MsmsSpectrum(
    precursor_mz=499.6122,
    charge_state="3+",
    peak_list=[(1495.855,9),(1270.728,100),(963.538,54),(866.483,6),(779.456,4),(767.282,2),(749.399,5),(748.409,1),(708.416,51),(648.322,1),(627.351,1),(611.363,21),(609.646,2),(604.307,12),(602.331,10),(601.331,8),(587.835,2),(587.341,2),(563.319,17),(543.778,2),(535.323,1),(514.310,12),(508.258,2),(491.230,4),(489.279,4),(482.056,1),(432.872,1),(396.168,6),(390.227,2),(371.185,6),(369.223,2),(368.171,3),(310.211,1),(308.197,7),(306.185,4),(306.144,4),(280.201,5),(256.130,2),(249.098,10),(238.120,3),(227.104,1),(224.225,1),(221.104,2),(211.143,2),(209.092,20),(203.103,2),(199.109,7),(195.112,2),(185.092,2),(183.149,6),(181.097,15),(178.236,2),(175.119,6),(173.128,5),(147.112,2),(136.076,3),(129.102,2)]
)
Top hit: EPPPLPSAPPPNKR
Reliability: confident, 99%
Competing matches: none
Modified residues: none
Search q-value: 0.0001
Measured neutral mass: 1495.815 Da
What each peak is: y12 (1270.728); y9 (963.538); y6 (708.416); y5 (611.363); b2-H2O (209.092); int PPLPSA (563.319); y4 (514.310); a2 (199.109); int PPL (308.197); int PL-CO (183.149); y8 (866.483); y1 (175.119); y7 (779.456); b3-H2O (306.144); y5 2+ (306.185); int PSA-H2O (238.120); y7 2+ (390.227); int PS (185.092); int PL (211.143); int PP (195.112); y11 2+ (587.341); int PSA (256.130); y12-NH3 2+ (627.351); b2 (227.104)

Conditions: The study's record names Spodoptera frugiperda and Trichoplusia ni. Experimental condition: strain: High Five; material: cells; extract: tryptic peptides, high pH reversed-phase prefractionated; method: MaxQuant Andromeda peak list, HCD FTMS. Digestion enzyme: trypsin. The software merged each recognised isotope cluster into one peak at charge 1.